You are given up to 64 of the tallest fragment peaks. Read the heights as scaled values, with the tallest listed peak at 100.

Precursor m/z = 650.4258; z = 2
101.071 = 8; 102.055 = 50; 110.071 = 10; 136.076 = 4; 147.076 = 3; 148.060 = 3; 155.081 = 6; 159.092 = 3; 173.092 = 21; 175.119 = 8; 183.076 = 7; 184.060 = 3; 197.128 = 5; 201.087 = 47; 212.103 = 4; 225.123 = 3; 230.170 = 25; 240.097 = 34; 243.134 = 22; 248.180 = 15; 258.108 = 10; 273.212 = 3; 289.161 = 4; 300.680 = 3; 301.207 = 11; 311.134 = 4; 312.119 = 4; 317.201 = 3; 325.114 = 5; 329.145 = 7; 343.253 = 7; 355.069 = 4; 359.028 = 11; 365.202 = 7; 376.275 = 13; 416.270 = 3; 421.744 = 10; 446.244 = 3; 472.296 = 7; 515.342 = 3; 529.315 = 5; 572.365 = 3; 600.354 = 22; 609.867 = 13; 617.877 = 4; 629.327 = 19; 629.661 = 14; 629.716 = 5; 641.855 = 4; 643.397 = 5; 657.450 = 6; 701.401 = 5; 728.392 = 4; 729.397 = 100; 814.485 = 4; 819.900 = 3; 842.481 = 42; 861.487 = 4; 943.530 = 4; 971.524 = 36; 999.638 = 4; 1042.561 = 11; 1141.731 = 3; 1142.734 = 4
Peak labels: 230.170 = tag ion, 273.212 = a1, 301.207 = b1, 376.275 = y1, 515.342 = y3-NH3, 999.638 = y8
Ranked matches:
1. (tmt)-APAVVTGVK(tmt) | 85%
2. something else | 15%
Formula: C54[13C]8H108N12[15N]2O15
Monoisotopic mass: 1298.8328 Da
Precursor error: +3.3 ppm
Matched intensity: 8%
Backbone bonds with an ion: 2 of 8
Protein match: 2-oxoglutarate oxidoreductase (DQK91_04190, A0A6P1ZN89)
Position in protein: 77-85
Organism: Oceanidesulfovibrio marinus
Precursor neutral mass: 1298.837 Da

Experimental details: The sample derives from Oceanidesulfovibrio marinus. Experimental condition: run type: fraction series; strain: CS1; material: cells. Digestion protease: trypsin. Fragment spectra were generated by HCD and measured on Q Exactive Plus.